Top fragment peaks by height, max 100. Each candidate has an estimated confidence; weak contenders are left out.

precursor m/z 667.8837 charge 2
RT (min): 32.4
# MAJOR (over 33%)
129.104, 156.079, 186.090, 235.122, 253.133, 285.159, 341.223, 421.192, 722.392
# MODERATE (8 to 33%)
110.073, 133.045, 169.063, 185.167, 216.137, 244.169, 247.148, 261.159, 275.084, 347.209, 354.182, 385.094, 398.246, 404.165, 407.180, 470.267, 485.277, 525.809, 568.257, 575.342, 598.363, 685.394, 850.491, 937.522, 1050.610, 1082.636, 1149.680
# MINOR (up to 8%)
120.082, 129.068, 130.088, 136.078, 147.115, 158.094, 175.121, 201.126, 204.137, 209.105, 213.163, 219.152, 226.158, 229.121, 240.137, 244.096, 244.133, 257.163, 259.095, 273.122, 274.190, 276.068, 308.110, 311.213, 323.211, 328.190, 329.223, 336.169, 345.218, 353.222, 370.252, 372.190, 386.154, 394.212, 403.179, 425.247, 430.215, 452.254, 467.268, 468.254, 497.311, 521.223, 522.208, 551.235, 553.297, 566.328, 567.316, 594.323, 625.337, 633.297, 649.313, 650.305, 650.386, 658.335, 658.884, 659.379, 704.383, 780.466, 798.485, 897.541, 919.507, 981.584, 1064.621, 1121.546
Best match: GQVLSKPGTITPH - 0.99
Modified residues: none; Theoretical neutral mass: 1333.7354 Da; Precursor error: +13.1 ppm; Backbone bonds with an ion: 10 of 12; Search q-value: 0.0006; Species: Carnobacterium divergens; Precursor neutral mass: 1333.753 Da; Order not shown by the fragments: G1-Q2, G8-T9
Labelled peaks: 110.073 (Imm-H) | 156.079 (y1) | 158.094 (a2) | 169.063 (b2-17) | 185.167 (internal VL-28) | 186.090 (b2) | 201.126 (internal LS) | 213.163 (internal VL) | 216.137 (internal SK) | 226.158 (internal KP) | 235.122 (y2-18) | 253.133 (y2) | 257.163 (a3) | 285.159 (b3) | 311.213 (internal LSK-18) | 329.223 (internal LSK) | 336.169 (y3-18) | 341.223 (internal QVL) | 347.209 (b7-17^2) | 354.182 (y3) | 370.252 (a4) | 398.246 (b4) | 467.268 (y4) | 468.254 (b5-17) | 470.267 (internal PGTIT) | 485.277 (b5) | 525.809 (y10^2) | 575.342 (y11^2) | 625.337 (y6) | 658.884 (precursor-18^2) | 704.383 (y7-18) | 722.392 (y7) | 850.491 (y8) | 919.507 (y9-18) | 937.522 (y9) | 981.584 (b10) | 1050.610 (y10) | 1064.621 (b11-18) | 1082.636 (b11) | 1149.680 (y11)

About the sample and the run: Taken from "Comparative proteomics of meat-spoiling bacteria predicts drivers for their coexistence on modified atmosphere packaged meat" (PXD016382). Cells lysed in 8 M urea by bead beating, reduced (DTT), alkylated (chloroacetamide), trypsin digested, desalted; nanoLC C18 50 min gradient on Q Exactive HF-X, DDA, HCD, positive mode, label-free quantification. The sample: material: bacterial cells; medium: meat simulation medium; time: exponential growth phase. Protein cleavage by trypsin. The measurements used Q Exactive HF-X as the mass spectrometer and HCD for fragmentation.